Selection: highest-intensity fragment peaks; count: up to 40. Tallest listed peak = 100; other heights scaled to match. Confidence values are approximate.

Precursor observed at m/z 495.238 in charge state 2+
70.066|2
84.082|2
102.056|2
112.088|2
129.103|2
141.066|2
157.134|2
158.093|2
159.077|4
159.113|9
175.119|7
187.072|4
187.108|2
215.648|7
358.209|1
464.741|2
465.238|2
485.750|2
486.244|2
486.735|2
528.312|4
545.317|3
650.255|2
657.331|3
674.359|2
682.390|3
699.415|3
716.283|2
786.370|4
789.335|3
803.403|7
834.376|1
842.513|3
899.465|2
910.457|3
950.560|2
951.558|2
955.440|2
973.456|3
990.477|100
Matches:
* GEEEDRVR (near certain, 99%)
Elemental formula: C38H64N14O17
Calculated mass: 988.4574 Da
Cleavages seen: 5 of 7
Order not fixed by the main ion series: G1-E2, D5-R6
Identified fragments: 175.119 = y1 | 545.317 = y4 | 674.359 = y5 | 803.403 = y6 | 187.072 = b2 | 716.283 = b6 | 158.093 = y1-17 | 657.331 = y5-17 | 786.370 = y6-17 | 159.077 = a2 | 102.056 = imm E | 112.088 = imm R-17

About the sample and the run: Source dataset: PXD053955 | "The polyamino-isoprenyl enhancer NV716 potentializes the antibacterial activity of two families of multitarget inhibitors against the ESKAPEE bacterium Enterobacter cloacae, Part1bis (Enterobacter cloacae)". Source organism: Enterobacter cloacae. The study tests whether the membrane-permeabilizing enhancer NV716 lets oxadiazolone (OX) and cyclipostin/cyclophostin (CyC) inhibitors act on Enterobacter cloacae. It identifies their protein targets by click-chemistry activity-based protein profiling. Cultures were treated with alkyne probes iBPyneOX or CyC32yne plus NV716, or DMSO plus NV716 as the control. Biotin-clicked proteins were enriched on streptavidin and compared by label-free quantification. The sample: strain: ATCC 23355; material: cell lysate; extract: streptavidin enrichment of click-labelled proteins. The sample was digested using trypsin. MS instrument: Q Exactive Plus. Fragment peaks have been charge-reduced to 1+ wherever their charge could be determined.